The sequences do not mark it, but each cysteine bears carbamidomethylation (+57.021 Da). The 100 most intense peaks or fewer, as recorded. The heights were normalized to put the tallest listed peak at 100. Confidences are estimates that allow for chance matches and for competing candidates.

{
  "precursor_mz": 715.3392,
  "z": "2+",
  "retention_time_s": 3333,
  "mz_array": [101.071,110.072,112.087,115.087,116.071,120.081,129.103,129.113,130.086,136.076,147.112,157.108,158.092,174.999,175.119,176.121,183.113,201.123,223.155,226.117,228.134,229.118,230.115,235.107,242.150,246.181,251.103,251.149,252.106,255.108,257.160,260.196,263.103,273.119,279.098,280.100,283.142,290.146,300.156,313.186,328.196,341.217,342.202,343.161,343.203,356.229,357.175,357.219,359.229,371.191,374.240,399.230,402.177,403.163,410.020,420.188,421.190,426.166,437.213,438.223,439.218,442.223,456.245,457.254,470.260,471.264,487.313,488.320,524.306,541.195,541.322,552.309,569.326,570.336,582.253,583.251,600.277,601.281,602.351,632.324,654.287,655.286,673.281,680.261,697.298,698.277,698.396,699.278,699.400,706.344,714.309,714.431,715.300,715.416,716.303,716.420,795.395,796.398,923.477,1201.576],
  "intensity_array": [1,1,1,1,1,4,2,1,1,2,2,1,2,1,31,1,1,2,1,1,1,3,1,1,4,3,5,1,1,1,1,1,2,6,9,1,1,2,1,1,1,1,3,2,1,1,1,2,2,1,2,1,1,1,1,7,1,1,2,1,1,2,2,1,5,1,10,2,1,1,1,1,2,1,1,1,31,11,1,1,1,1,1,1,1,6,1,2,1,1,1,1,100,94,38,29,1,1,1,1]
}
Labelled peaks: 147.112 is y_1, 260.196 is y_2, 632.324 is y_6, 795.395 is y_7, 923.477 is y_8, 1201.576 is y_10, 229.118 is b_2, 129.103 is y_1-18, 130.086 is y_1-17, 201.123 is a_2, 706.344 is precursor-18(2+), 136.076 is imm Y, 796.398 is y_7 isotope
Peptide: EVYDKYGEEGLK
Confidence: highly likely, 90%
Chemical formula: C64H96N14O23; Theoretical neutral mass: 1428.6773 Da; Precursor error: -9.4 ppm; Matched intensity: 3%; Cleavages seen: 6 of 11; Source protein: J domain-containing protein (DPMN_086129, A0A9D4BDF2); Residues: 62-73; Neutral mass: 1428.664 Da; Residues the ladder does not order: E1-V2, Y3-D4, G7-G10

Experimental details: Sample source (organism): Dreissena rostriformis bugensis. Sample details: material: digestive gland. Proteolysis was carried out with trypsin. Source instrument: Q Exactive HF-X.